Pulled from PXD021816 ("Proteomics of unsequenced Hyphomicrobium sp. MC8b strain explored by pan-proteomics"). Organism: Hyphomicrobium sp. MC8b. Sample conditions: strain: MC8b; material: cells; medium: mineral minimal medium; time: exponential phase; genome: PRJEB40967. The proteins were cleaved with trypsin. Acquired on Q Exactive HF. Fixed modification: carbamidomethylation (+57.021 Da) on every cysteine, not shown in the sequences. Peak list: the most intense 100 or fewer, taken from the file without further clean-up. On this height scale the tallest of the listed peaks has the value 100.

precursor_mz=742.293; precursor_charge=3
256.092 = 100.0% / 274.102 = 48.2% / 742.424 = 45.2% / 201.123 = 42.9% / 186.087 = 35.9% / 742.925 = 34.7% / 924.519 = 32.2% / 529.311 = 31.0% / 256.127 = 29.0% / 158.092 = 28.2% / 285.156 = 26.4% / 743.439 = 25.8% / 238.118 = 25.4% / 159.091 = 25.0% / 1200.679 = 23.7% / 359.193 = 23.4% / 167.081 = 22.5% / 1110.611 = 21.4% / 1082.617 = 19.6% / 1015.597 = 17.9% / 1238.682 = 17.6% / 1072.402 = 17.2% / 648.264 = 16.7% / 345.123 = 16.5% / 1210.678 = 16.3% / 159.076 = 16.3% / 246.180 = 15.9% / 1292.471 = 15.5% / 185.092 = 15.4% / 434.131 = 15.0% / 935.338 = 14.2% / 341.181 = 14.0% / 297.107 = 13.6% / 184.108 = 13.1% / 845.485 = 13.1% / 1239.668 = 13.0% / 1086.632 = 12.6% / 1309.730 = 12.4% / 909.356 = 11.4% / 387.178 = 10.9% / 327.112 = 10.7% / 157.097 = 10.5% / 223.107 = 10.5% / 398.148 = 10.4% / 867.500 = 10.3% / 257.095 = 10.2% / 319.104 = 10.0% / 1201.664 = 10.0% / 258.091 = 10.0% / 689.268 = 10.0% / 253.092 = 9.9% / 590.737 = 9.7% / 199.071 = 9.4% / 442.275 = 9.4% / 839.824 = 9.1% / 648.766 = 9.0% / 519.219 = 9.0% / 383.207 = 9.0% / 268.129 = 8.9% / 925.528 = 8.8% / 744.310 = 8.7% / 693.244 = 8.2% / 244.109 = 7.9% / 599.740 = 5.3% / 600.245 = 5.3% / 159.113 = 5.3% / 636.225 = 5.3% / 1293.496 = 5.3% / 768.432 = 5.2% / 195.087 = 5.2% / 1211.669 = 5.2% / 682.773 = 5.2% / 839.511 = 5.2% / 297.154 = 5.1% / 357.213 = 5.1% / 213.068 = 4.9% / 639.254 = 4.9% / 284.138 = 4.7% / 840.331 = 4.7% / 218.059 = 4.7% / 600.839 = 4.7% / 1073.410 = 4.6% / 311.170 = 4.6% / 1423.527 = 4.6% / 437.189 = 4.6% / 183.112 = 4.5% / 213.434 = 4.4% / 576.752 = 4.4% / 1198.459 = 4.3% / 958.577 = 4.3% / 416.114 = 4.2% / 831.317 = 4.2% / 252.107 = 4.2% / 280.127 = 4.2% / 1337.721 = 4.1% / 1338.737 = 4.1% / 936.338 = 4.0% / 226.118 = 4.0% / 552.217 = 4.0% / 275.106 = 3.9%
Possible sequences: {"GTDICPSAMGYHNQGHDSYD": "99%"}
Mods: only the fixed ones; Monoisotopic mass: 2223.8586 Da; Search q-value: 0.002; Precursor neutral mass: 2223.857 Da; Cleavage: one end was not made by the enzyme
Fragment ions:
b2	159.076
int. PSA-H2O	238.118
b3-H2O	256.092
int. PSA	256.127
b3-H2O M+1	257.095
b3	274.102
b3 M+1	275.106
y2	297.107
int. CPS-H2O	327.112
int. CPS	345.123
a4	359.193
b4	387.178
int. HNQG	437.189
y5	636.225
y6	693.244
y15-NH3 2+	831.317
y15 2+	839.824
y15 2+ M+1	840.331
y8	935.338
y8 M+1	936.338
y9	1072.402
y9 M+1	1073.410
y11	1292.471
y12	1423.527